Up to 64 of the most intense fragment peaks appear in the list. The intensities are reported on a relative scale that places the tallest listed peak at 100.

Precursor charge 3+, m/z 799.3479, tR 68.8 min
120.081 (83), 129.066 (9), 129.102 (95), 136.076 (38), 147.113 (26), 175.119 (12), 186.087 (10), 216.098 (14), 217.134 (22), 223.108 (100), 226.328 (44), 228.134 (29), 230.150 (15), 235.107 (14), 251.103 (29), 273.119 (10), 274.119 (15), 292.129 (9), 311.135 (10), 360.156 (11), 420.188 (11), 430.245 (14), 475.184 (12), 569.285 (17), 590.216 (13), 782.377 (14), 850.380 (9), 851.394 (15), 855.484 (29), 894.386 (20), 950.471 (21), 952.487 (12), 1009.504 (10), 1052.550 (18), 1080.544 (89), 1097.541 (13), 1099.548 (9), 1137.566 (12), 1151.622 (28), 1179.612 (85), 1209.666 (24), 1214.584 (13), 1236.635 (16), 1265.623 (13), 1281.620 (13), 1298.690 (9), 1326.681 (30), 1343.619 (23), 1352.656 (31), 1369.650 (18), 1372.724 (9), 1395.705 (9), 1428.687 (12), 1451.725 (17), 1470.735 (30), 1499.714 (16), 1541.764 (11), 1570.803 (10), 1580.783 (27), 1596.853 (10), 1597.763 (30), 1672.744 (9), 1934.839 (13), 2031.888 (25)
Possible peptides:
  SYNPFDDDVEDEDTRPAPWK (confidence 0.99)
Modified residues: none
Molecular formula: C105H146N26O39
Precursor error: -0.9 ppm
Matched intensity: 38%
Backbone bonds with an ion: 11 of 19
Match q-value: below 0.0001
Neutral mass: 2395.022 Da
Order not shown by the fragments: S1-Y2, D7-V9, E12-D13, T14-A17, P18-W19
Identified fragments:
120.081 imm F
129.102 y1-H2O+
136.076 imm Y
147.113 y1+
223.108 a2+
251.103 b2+
360.156 int(PFD)
430.245 y3+
475.184 int(PFDD)
855.484 y7+
894.386 y15++
1099.548 y9+
1214.584 y10+
1343.619 y11+
1672.744 y14+
1934.839 y16+
2031.888 y17+

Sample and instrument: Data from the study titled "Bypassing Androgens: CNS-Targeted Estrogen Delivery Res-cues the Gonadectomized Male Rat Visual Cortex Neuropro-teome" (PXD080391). Species of origin: Rattus norvegicus. The sample: strain: Brown Norway; material: visual cortex; treatment: orchiectomy. Digestion protease: trypsin. Instrument of acquisition: Orbitrap Exploris 480.